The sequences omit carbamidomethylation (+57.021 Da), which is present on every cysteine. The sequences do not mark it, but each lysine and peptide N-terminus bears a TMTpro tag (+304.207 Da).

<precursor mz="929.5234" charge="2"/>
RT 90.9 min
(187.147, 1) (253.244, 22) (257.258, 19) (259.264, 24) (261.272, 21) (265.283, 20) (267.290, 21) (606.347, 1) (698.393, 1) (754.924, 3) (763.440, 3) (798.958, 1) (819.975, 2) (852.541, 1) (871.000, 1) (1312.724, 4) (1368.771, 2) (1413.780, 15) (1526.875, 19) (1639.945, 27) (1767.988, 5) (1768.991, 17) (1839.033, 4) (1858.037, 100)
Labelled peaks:
852.541 → b2
606.347 → b7(2+)
1312.724 → b8
1413.780 → b9
1526.875 → b10
1639.945 → b11
1768.991 → b12
698.393 → b9-H2O(2+)
754.924 → b10-H2O(2+)
1858.037 → precursor
Shortlist: {"KDGSASGTTLLEA": "99%"}
Chemical formula: C67[13C]14H138N16[15N]4O28
Calculated mass: 1857.0341 Da
Share of listed intensity explained: 56%
Observed mass: 1857.032 Da
Peptide ends: one end was not made by the enzyme
Order not shown by the fragments: K1-D2, G3-G7

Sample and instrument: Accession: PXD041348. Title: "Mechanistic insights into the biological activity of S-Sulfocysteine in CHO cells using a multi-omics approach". organism=Cricetulus griseus. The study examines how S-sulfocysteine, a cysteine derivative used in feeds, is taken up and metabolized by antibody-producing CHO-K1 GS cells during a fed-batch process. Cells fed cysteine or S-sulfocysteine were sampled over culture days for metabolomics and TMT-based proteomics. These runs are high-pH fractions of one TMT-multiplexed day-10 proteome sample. The sample: run type: fraction series; strain: CHO-K1 GS; material: cells; extract: tryptic peptides, high pH reversed-phase fraction; fraction: fraction 3. Protease: trypsin. The instrument in this experiment was timsTOF Pro.